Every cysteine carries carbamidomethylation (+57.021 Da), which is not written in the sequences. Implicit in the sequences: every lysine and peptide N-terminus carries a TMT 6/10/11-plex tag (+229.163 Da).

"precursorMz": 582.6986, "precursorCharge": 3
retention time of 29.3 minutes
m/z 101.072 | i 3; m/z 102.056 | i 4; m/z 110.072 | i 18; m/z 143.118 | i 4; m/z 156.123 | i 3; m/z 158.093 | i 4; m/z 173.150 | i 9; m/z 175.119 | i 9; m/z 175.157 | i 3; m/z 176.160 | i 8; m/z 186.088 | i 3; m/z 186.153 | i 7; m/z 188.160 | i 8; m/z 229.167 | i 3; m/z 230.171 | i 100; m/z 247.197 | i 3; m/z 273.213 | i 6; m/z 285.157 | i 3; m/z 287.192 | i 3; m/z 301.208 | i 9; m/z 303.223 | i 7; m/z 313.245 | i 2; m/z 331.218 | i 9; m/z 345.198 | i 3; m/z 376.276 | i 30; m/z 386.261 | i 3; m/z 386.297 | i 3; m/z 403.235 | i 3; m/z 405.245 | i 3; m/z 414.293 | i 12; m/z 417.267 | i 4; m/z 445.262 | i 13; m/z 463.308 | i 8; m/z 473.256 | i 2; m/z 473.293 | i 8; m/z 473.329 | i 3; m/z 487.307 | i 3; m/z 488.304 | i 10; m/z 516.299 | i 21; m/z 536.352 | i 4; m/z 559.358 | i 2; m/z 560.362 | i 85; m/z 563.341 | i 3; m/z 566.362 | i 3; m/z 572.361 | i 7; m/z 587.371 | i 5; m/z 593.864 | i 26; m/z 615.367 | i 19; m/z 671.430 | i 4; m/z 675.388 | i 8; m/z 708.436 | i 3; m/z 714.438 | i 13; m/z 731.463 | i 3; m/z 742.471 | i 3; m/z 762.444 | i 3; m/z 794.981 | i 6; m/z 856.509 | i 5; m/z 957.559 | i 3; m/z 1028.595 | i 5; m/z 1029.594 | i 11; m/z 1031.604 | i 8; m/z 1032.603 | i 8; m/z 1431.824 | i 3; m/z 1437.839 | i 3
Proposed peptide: TNAVVKDPSK (prob. 0.99)
Modified residues: only the fixed ones | Error: +4.8 ppm | Cleavages seen: 9 of 9 | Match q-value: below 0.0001 | Protein: Laminin subunit alpha-2 (Lama2, Q60675) | Protein positions: 2075-2084 | Neutral mass: 1745.074 Da | Stretches of unproven order: none
Peak labels: 230.171 cleaved tag; 560.362 y3; 376.276 y1; 593.864 b7²⁺; 516.299 b3; 615.367 b4; 445.262 b2; 714.438 b5; 488.304 a3; 331.218 b1; 675.388 y4; 473.293 internal-KD; 463.308 y2; 303.223 a1; 572.361 internal-VKD; 587.371 a4; 158.093 internal-NA-CO; 536.352 b6²⁺; 671.430 internal-VVKD; 417.267 a2; 566.362 y6²⁺; 186.088 internal-NA; 708.436 y9²⁺; 285.157 internal-NAV

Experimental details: The sample material stems from Mus musculus. Peptides were produced with trypsin as the protease. The mass spectrometer used for acquisition was Q Exactive HF.